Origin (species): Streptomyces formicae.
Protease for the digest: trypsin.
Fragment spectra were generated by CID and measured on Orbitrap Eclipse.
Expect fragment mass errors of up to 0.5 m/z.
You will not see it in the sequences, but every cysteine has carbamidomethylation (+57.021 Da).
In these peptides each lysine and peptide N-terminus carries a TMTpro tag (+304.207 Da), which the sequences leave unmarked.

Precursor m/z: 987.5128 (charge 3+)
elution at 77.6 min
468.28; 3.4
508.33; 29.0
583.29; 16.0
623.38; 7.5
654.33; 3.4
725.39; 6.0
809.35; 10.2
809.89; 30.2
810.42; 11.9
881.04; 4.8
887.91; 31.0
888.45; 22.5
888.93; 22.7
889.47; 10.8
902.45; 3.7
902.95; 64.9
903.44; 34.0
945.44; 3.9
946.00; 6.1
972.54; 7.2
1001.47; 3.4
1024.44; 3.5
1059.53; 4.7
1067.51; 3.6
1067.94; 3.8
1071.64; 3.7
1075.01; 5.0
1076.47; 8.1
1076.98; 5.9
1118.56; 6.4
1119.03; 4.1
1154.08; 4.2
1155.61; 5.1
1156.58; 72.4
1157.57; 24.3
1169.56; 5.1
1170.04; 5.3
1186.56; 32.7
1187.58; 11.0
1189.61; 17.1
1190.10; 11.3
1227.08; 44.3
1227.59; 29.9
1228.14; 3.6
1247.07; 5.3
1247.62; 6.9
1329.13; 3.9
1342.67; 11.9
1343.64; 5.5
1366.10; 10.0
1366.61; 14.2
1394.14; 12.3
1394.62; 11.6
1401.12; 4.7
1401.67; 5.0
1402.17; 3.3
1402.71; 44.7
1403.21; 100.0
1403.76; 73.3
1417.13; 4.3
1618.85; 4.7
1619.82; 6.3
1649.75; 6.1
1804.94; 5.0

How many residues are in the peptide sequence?
A total of 18 residues.

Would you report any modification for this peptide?
No, nothing to report.

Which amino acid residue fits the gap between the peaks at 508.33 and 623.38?
The spacing of 115.05 matches aspartate (D), whose residue mass is 115.03.

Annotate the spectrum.
b1+ (468.28), y2+ (508.33), b2+ (583.29), y3+ (623.38), b3+ (654.33), b4+ (725.39), y4+ (809.35), b10++ (809.89), y9++ (887.91), b11++ (902.95), y10++ (946.00), y12++ (1024.44), y6+ (1059.53), b14-H2O++ (1067.51), b8+ (1071.64), y13++ (1075.01), b14++ (1076.47), y14++ (1118.56), y15++ (1154.08), y7+ (1156.58), y7+ iso1 (1157.57), b15++ (1170.04), b9+ (1186.56), b9+ iso1 (1187.58), y16++ (1189.61), b16++ (1227.08), y8+ (1342.67), y8+ iso1 (1343.64), b10+ (1618.85), b11+ (1804.94)

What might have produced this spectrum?
YDAASTSADKWPSYWDGK
Posterior probability: 99%